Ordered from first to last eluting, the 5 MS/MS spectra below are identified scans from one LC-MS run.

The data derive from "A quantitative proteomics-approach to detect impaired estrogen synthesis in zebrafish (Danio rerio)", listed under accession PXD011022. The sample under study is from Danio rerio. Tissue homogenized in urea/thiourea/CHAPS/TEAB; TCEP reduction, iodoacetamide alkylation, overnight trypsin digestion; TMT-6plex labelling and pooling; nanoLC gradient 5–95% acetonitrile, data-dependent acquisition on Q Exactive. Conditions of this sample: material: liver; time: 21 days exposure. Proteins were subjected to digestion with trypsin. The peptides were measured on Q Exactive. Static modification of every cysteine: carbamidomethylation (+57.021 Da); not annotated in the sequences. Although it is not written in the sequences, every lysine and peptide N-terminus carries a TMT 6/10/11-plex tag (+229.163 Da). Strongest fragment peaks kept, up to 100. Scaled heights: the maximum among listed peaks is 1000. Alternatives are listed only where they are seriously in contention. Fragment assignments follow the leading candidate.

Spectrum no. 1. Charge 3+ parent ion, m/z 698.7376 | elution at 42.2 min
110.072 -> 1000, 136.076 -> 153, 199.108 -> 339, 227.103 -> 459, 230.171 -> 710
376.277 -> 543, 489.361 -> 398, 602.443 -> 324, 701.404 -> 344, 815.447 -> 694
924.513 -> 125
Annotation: imm(H) 110.072; intact tag 230.171; b5 815.447; y1 376.277; int. PE 227.103; y2 489.361; b4 701.404; int. PE-CO 199.108; y3 602.443
Leading candidate: LTQENHPEAELILK at M+1
Confidence in the match: 90%
Calculated monoisotopic mass: 2092.1934 Da

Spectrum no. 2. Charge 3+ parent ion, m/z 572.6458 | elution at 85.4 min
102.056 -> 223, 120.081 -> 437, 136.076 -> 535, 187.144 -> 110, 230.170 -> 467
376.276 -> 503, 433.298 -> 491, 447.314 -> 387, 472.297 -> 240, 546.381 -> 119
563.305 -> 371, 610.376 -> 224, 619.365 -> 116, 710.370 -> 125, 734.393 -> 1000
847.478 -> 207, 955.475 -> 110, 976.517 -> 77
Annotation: b4 734.393; imm(Y) 136.076; y1 376.276; intact tag 230.170; imm(F) 120.081; y2 447.314; b2 472.297; y3 610.376; imm(E) 102.056; b5 847.478; b3 619.365; b6 976.517
Leading candidate: IEFDLEEYAK at M+1
Confidence in the match: 99%
Calculated monoisotopic mass: 1713.9231 Da

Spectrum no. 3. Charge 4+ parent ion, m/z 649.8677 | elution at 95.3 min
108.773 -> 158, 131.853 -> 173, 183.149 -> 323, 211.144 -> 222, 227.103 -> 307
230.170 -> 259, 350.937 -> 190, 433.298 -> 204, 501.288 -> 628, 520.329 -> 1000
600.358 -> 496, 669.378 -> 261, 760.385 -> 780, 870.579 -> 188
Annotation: y3 520.329; b5 760.385; b3 501.288; b4 600.358; int. LP-CO 183.149; int. PE 227.103; intact tag 230.170; int. LP 211.144; y2 433.298
Leading candidate: GVDVCINNAGLALPEPLLSGK at M+1
Confidence in the match: 90%
Calculated monoisotopic mass: 2594.4508 Da

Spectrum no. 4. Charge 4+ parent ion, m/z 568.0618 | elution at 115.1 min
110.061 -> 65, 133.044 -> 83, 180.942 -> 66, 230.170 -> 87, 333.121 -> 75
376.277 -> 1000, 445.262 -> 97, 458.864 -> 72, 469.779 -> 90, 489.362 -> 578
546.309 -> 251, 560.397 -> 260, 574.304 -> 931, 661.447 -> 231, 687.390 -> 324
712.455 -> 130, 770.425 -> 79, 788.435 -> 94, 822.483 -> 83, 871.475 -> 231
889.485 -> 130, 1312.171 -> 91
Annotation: y1 376.277; b4 574.304; y2 489.362; b5 687.390; y3 560.397; a4 546.309; b7-H2O 871.475; y4 661.447; b7 889.485; b3 445.262; b6 788.435; intact tag 230.170; imm(C(cam)) 133.044; b6-H2O 770.425; int. NSM 333.121
Leading candidate: GTGELTTLLNSMCTAIK at M+1
Confidence in the match: 98%
Calculated monoisotopic mass: 2267.2271 Da

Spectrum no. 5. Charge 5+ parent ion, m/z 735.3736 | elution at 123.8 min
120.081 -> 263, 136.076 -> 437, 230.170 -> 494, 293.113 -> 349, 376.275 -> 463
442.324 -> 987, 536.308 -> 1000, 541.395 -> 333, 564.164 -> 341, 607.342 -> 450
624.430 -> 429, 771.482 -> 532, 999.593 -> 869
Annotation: y2 536.308; b2 442.324; b7 999.593; b5 771.482; intact tag 230.170; y1 376.275; y3 607.342; imm(Y) 136.076; b4-H2O 624.430; int. YE 293.113; b3 541.395
Leading candidate: VIVTEIDPINALQAAMEGYEVTTMDEACK at M+3
Confidence in the match: 85%
Calculated monoisotopic mass: 3668.8393 Da